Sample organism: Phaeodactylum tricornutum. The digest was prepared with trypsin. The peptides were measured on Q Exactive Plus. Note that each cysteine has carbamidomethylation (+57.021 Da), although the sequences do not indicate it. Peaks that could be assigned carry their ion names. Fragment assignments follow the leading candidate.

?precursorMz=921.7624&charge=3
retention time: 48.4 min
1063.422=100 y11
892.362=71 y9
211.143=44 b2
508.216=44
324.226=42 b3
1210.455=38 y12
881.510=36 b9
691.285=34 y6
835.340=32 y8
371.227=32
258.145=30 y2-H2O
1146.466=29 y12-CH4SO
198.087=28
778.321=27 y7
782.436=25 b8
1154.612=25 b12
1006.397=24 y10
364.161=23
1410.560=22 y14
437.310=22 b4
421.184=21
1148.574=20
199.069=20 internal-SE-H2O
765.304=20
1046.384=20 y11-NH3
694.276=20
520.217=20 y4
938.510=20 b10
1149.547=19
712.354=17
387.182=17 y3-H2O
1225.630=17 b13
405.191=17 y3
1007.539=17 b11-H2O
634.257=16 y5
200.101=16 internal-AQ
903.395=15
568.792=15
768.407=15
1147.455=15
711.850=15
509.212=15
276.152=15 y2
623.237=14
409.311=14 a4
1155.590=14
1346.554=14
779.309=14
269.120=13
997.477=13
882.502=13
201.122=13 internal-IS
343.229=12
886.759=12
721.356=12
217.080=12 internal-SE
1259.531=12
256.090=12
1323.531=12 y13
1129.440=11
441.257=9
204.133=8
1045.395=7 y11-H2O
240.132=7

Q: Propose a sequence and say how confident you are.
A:
#1 IPIISNSGVGSEAQSLM[Oxidation]GNGGSGNDEEK (near certain, 99%)